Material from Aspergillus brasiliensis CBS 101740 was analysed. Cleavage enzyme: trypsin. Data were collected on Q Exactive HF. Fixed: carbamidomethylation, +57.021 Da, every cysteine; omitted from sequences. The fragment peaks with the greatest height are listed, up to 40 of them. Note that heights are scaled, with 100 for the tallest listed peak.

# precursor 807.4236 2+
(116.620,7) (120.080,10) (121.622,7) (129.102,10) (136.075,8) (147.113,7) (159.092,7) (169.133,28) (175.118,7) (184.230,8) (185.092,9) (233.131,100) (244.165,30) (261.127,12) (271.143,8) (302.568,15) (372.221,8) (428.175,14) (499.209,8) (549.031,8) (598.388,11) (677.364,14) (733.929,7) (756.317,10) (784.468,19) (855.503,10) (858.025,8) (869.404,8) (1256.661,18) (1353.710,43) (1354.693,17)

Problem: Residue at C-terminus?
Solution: It is lysine (K).

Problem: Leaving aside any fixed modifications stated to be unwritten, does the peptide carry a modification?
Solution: Yes, it bears oxidation on M1.

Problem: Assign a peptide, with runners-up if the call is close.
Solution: M(+15.99)LPSNEAAWILQPK
Posterior probability: 0.99

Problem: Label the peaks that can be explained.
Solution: y1-H2O at 129.10; y1 at 147.11; imm(W) at 159.09; int PS at 185.09; a2 at 233.13; y2 at 244.17; b2 at 261.13; y3 at 372.22; int PSNE at 428.18; int PSNEA at 499.21; y5 at 598.39; y12++ at 677.36; y6 at 784.47; y7 at 855.50; y11 at 1256.66; y12 at 1353.71

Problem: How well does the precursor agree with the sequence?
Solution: theoretical_mz=807.4214; error=+2.7 ppm.

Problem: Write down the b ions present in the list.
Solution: b2.